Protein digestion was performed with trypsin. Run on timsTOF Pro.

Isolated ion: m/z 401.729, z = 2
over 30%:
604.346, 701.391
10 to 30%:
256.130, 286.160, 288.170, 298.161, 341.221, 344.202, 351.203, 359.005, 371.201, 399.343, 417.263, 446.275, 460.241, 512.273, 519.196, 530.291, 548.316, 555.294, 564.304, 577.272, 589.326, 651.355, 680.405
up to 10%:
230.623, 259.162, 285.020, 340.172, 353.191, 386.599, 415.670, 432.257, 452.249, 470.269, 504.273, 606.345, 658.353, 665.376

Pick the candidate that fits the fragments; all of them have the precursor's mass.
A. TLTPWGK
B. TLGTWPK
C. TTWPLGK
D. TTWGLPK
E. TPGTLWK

Answer: E
Match counts for b and y ions: 2 for A, 2 for B, 2 for C, 2 for D and 6 for E.

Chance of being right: 0.95
What each peak is: b3 (256.130); y6^2 (351.203); y3 (446.275); b5-H2O (452.249); b5 (470.269); y4-NH3 (530.291); int(PGTLW) (555.294); y5 (604.346); y6 (701.391)